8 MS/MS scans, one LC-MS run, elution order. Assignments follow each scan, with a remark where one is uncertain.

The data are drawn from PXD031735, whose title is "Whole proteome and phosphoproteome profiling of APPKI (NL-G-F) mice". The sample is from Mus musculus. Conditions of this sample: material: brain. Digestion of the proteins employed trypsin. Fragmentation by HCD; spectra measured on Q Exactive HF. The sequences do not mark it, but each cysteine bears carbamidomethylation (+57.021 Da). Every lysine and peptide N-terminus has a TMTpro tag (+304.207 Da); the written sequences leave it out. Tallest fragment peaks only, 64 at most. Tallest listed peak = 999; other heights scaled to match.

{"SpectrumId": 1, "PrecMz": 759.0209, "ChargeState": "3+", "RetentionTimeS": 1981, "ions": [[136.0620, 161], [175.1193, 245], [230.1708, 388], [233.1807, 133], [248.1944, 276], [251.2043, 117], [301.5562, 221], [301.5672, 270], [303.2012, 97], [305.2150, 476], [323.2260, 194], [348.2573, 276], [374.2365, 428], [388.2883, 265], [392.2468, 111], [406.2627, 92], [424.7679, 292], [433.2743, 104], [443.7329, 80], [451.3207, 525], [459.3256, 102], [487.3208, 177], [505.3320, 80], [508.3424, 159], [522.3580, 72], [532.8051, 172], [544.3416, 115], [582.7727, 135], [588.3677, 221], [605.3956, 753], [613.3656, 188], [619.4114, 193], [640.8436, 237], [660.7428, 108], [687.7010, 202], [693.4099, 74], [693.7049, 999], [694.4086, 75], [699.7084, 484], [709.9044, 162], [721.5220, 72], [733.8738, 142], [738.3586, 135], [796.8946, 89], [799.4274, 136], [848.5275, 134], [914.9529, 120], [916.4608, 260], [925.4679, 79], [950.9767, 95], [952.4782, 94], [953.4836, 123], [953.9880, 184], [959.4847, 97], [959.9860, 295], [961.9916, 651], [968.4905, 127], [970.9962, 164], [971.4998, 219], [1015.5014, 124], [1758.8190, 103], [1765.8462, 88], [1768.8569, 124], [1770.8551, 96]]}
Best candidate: S[Phospho]LGS[Phospho]GESESESRPGK (98%)
Mods: phosphorylation on S1 and phosphorylation on S4 | From protein: Regulator of G-protein signaling 14 (Rgs14, P97492) | Species: Mus musculus | Order not fixed by the main ion series: S1-S4, G5-E6, S7-E8, S9-E10, S11-R12
Peak annotations:
* 451.3207 = y(1)
* 508.3424 = y(2)
* 605.3956 = y(3)
* 303.2012 = y(3)++
* 848.5275 = y(5)
* 424.7679 = y(5)++
* 532.8051 = y(7)++
* 640.8436 = y(9)++
* 733.8738 = y(11)++
* 588.3677 = y(3)-NH3
* 796.8946 = y(13)-H3PO4++
* 487.3208 = b(2)-H3PO4
* 544.3416 = b(3)-H3PO4
* 305.2150 = cleaved tag

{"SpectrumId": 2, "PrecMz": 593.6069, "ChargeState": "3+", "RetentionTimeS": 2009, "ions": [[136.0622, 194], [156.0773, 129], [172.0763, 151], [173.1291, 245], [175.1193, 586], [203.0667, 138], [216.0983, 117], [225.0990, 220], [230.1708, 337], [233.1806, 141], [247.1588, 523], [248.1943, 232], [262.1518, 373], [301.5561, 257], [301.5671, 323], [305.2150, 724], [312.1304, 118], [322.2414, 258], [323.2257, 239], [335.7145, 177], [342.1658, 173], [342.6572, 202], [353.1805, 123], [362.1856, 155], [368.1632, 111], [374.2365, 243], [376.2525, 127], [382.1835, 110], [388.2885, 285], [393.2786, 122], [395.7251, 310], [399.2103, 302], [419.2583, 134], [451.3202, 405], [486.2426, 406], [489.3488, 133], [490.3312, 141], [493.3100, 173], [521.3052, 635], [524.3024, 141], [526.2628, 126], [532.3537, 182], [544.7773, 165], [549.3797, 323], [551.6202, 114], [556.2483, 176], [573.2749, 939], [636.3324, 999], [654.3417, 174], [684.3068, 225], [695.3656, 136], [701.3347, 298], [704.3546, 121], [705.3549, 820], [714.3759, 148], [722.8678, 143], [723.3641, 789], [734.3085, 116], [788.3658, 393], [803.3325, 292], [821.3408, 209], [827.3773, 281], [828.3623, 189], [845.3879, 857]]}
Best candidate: S[Phospho]FDSLGSQSSHSR (99%)
Mods: phosphorylation on S1 | From protein: Rho guanine nucleotide exchange factor 7 (Arhgef7, Q9ES28) | Species: Mus musculus | Order not fixed by the main ion series: S1-D3
Peak annotations:
* 175.1193 = y(1)
* 262.1518 = y(2)
* 399.2103 = y(3)
* 486.2426 = y(4)
* 573.2749 = y(5)
* 701.3347 = y(6)
* 788.3658 = y(7)
* 845.3879 = y(8)
* 734.3085 = b(3)
* 821.3408 = b(4)
* 382.1835 = y(3)-NH3
* 556.2483 = y(5)-NH3
* 684.3068 = y(6)-NH3
* 342.1658 = y(6)-H2O++
* 342.6572 = y(6)-NH3++
* 827.3773 = y(8)-H2O
* 828.3623 = y(8)-NH3
* 521.3052 = b(2)-H3PO4
* 636.3324 = b(3)-H3PO4
* 723.3641 = b(4)-H3PO4
* 803.3325 = b(4)-H2O
* 203.0667 = int DS
* 216.0983 = int SQ
* 225.0990 = int SH
* 312.1304 = int SSH
* 305.2150 = cleaved tag

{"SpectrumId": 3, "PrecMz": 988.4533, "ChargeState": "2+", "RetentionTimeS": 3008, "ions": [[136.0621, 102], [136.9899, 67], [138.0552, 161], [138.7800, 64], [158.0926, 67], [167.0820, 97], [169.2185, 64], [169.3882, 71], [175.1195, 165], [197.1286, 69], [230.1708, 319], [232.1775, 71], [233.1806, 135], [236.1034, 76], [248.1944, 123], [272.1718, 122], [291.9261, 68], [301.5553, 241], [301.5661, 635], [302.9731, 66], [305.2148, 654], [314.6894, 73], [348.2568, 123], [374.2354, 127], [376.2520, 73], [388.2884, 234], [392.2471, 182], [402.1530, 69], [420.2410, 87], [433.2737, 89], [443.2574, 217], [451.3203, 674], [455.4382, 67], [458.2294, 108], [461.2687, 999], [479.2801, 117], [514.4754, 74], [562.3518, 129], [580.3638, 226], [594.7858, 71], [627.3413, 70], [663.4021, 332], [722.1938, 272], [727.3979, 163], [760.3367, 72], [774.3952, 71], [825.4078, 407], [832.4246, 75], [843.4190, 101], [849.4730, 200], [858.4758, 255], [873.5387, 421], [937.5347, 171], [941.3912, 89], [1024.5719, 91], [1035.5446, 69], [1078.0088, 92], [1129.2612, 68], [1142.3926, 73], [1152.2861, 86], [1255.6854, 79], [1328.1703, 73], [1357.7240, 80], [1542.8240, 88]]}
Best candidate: SSPS[Phospho]ES[Phospho]PLM[Oxidation]EK (55%); SS[Phospho]PSES[Phospho]PLM[Oxidation]EK (35%)
From protein: Sodium-dependent phosphate transporter 1 (Slc20a1, Q61609) | Species: Mus musculus
Peak annotations for the first candidate:
* 451.3203 = y(1)
* 580.3638 = y(2)
* 727.3979 = y(3)
* 937.5347 = y(5)
* 392.2471 = b(1)
* 479.2801 = b(2)
* 562.3518 = y(2)-H2O
* 663.4021 = y(3)-CH4SO
* 873.5387 = y(5)-CH4SO
* 461.2687 = b(2)-H2O
* 774.3952 = b(5)-H3PO4
* 941.3912 = b(6)-H3PO4
* 305.2148 = cleaved tag

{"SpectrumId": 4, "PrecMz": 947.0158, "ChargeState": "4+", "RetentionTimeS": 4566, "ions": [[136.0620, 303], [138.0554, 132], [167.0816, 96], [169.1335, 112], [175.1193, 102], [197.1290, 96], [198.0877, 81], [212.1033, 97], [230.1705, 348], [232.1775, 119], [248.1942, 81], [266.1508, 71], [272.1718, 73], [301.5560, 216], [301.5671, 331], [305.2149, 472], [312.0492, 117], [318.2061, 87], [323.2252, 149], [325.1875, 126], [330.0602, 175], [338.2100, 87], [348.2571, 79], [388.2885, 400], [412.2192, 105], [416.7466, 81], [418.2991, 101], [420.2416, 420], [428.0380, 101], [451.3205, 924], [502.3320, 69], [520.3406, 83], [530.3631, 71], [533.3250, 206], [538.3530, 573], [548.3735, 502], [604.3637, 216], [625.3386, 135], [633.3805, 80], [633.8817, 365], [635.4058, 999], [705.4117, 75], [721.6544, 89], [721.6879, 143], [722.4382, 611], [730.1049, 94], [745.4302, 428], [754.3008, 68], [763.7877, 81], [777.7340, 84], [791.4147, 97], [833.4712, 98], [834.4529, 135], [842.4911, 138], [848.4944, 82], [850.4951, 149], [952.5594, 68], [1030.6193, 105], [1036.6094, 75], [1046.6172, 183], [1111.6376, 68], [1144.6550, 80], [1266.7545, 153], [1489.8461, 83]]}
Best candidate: DIATEKPGS[Phospho]PVKSTPAS[Phospho]PVQSPSK (55%); DIATEKPGS[Phospho]PVKST[Phospho]PASPVQSPSK (30%); DIATEKPGS[Phospho]PVKS[Phospho]TPASPVQSPSK (10%)
From protein: Beta-adducin (Add2, Q9QYB8) | Species: Mus musculus
Peak annotations for the first candidate:
* 451.3205 = y(1)
* 538.3530 = y(2)
* 635.4058 = y(3)
* 318.2061 = y(3)++
* 722.4382 = y(4)
* 850.4951 = y(5)
* 1046.6172 = y(7)
* 420.2416 = b(1)
* 533.3250 = b(2)
* 604.3637 = b(3)
* 705.4117 = b(4)
* 834.4529 = b(5)
* 1266.7545 = b(6)
* 633.8817 = b(6)++
* 520.3406 = y(2)-H2O
* 833.4712 = y(5)-NH3
* 416.7466 = y(5)-H2O++
* 952.5594 = y(13)-H3PO4++
* 1489.8461 = b(9)-H3PO4
* 745.4302 = b(9)-H3PO4++
* 169.1335 = int PV-CO
* 197.1290 = int PV
* 325.1875 = int PVQ
* 412.2192 = int PVQS
* 530.3631 = int KP
* 305.2149 = cleaved tag

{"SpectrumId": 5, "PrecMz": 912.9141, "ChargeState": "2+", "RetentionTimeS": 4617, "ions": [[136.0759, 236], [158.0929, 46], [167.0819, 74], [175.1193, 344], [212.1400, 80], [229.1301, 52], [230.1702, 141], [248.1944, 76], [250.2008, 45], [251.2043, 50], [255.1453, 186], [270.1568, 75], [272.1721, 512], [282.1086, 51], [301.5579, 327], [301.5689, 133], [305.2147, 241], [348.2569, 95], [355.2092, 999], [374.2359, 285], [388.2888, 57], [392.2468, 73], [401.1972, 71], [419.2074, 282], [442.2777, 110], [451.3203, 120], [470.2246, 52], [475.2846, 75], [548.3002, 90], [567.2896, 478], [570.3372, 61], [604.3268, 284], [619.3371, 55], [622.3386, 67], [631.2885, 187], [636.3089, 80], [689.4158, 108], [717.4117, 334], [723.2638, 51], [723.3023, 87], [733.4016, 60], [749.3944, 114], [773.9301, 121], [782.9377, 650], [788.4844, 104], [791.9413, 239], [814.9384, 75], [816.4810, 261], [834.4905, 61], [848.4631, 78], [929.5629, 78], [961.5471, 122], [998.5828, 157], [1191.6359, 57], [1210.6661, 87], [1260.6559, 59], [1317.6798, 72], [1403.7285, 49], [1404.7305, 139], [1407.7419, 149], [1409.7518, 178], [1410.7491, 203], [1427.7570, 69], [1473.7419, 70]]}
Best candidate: ST[Phospho]ELVLS[Phospho]PDM[Oxidation]PR (85%); S[Phospho]TELVLS[Phospho]PDM[Oxidation]PR (15%)
Mods: phosphorylation on T2, phosphorylation on S7 and oxidation on M10 | From protein: RB1-inducible coiled-coil protein 1 (Rb1cc1, Q9ESK9) | Species: Mus musculus | Order not fixed by the main ion series: T2-S7, P8-D9
Peak annotations for the first candidate:
* 175.1193 = y(1)
* 272.1721 = y(2)
* 419.2074 = y(3)
* 631.2885 = y(5)
* 392.2468 = b(1)
* 158.0929 = y(1)-NH3
* 255.1453 = y(2)-NH3
* 355.2092 = y(3)-CH4SO
* 401.1972 = y(3)-H2O
* 567.2896 = y(5)-CH4SO
* 475.2846 = b(2)-H3PO4
* 604.3268 = b(3)-H3PO4
* 717.4117 = b(4)-H3PO4
* 816.4810 = b(5)-H3PO4
* 929.5629 = b(6)-H3PO4
* 305.2147 = cleaved tag

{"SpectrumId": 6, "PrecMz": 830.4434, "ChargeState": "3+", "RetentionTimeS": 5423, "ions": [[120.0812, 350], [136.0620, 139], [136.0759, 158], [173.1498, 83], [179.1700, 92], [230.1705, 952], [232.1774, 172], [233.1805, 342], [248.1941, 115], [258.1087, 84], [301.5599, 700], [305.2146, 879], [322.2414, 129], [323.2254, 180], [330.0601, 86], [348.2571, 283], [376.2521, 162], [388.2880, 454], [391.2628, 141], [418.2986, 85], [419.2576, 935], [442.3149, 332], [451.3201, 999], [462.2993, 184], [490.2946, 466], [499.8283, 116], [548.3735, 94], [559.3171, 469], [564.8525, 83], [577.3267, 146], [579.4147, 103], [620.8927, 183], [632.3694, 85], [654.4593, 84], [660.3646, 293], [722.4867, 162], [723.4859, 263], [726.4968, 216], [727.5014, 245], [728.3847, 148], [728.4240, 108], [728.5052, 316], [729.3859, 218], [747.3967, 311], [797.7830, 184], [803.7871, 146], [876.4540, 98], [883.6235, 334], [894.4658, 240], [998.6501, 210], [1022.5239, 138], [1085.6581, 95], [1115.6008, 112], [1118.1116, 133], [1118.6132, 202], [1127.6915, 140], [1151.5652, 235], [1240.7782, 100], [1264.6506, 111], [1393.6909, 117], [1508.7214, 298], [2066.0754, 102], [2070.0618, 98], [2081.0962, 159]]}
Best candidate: NASTS[Phospho]FQELEDKK (60%); NAST[Phospho]SFQELEDKK (35%); NAS[Phospho]TSFQELEDKK (5%)
From protein: DnaJ homolog subfamily C member 2 (Dnajc2, P54103) | Species: Mus musculus
Peak annotations for the first candidate:
* 451.3201 = y(1)
* 883.6235 = y(2)
* 442.3149 = y(2)++
* 998.6501 = y(3)
* 499.8283 = y(3)++
* 1127.6915 = y(4)
* 1240.7782 = y(5)
* 620.8927 = y(5)++
* 419.2576 = b(1)
* 490.2946 = b(2)
* 577.3267 = b(3)
* 559.3171 = b(3)-H2O
* 660.3646 = b(4)-H2O
* 747.3967 = b(5)-H3PO4
* 894.4658 = b(6)-H3PO4
* 1022.5239 = b(7)-H3PO4
* 1151.5652 = b(8)-H3PO4
* 1264.6506 = b(9)-H3PO4
* 1393.6909 = b(10)-H3PO4
* 1508.7214 = b(11)-H3PO4
* 391.2628 = a(1)
* 462.2993 = a(2)
* 797.7830 = parent-H3PO4+++
* 258.1087 = int QE
* 120.0812 = F immonium
* 305.2146 = cleaved tag

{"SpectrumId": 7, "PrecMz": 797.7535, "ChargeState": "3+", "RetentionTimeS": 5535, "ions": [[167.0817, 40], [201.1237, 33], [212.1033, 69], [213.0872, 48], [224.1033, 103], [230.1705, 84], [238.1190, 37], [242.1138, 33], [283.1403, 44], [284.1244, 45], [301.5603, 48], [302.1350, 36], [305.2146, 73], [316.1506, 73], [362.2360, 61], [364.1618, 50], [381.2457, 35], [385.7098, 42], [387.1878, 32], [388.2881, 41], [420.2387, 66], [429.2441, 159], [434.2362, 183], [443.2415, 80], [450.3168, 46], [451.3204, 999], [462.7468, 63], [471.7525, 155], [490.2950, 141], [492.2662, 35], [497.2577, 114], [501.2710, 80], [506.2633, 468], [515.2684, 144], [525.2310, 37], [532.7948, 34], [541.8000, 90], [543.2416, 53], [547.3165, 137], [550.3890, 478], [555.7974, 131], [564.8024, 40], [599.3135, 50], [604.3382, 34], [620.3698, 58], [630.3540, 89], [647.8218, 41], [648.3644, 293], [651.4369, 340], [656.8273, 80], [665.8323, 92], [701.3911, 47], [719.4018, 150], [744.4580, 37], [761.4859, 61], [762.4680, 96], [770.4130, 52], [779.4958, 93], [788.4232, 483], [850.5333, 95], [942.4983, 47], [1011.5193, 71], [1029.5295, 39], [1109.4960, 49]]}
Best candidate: GQGTAS[Phospho]PGSVSDLAQTVK (99%)
Mods: phosphorylation on S6 | From protein: Adenylate cyclase type 9 (Adcy9, P51830) | Species: Mus musculus | Order not fixed by the main ion series: S6-L13
Peak annotations:
* 451.3204 = y(1)
* 550.3890 = y(2)
* 651.4369 = y(3)
* 779.4958 = y(4)
* 850.5333 = y(5)
* 362.2360 = b(1)
* 490.2950 = b(2)
* 547.3165 = b(3)
* 648.3644 = b(4)
* 719.4018 = b(5)
* 761.4859 = y(4)-H2O
* 762.4680 = y(4)-NH3
* 381.2457 = y(4)-H2O++
* 630.3540 = b(4)-H2O
* 701.3911 = b(5)-H2O
* 788.4232 = b(6)-H3PO4
* 942.4983 = b(8)-H3PO4
* 1029.5295 = b(9)-H3PO4
* 1109.4960 = b(9)-H2O
* 620.3698 = a(4)
* 201.1237 = int TV
* 224.1033 = int PGS-H2O
* 242.1138 = int PGS
* 284.1244 = int VSD-H2O
* 302.1350 = int VSD
* 316.1506 = int SDL
* 387.1878 = int SDLA
* 543.2416 = int PGSVSD
* 305.2146 = cleaved tag

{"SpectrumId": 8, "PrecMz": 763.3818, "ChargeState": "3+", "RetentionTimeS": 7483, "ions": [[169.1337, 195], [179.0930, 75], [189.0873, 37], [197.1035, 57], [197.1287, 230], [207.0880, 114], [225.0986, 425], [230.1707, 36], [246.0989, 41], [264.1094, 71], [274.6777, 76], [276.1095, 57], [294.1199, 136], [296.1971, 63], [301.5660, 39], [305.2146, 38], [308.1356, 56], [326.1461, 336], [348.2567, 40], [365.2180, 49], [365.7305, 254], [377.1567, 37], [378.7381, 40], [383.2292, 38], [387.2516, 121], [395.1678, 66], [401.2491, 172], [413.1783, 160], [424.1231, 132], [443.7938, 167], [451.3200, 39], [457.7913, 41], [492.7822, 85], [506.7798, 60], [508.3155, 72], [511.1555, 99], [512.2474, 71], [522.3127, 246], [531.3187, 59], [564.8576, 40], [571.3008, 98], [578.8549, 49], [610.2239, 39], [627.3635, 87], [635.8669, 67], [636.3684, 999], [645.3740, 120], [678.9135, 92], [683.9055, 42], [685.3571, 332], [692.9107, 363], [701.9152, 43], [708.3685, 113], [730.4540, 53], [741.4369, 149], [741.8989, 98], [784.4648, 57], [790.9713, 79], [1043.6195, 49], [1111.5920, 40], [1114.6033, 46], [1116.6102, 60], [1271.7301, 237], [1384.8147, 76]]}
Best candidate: SRLS[Phospho]AIEIDIPVVSHS[Phospho]T (70%); SRLS[Phospho]AIEIDIPVVSHST[Phospho] (20%); SRLS[Phospho]AIEIDIPVVS[Phospho]HST (5%)
From protein: Claudin-12 (Cldn12, Q9ET43) | Species: Mus musculus
Peak annotations for the first candidate:
* 424.1231 = y(3)
* 511.1555 = y(4)
* 610.2239 = y(5)
* 274.6777 = b(2)++
* 506.7798 = b(6)++
* 571.3008 = b(7)++
* 685.3571 = b(9)++
* 741.8989 = b(10)++
* 189.0873 = y(2)-H3PO4
* 326.1461 = y(3)-H3PO4
* 413.1783 = y(4)-H3PO4
* 512.2474 = y(5)-H3PO4
* 708.3685 = y(7)-H3PO4
* 531.3187 = b(2)-NH3
* 730.4540 = b(4)-H3PO4
* 365.7305 = b(4)-H3PO4++
* 401.2491 = b(5)-H3PO4++
* 457.7913 = b(6)-H3PO4++
* 1043.6195 = b(7)-H3PO4
* 522.3127 = b(7)-H3PO4++
* 578.8549 = b(8)-H3PO4++
* 1271.7301 = b(9)-H3PO4
* 636.3684 = b(9)-H3PO4++
* 1384.8147 = b(10)-H3PO4
* 692.9107 = b(10)-H3PO4++
* 741.4369 = b(11)-H3PO4++
* 790.9713 = b(12)-H3PO4++
* 169.1337 = int PV-CO
* 197.1035 = int SH-CO
* 197.1287 = int PV
* 207.0880 = int SH-H2O
* 225.0986 = int SH
* 296.1971 = int PVV
* 383.2292 = int PVVS
* 305.2146 = cleaved tag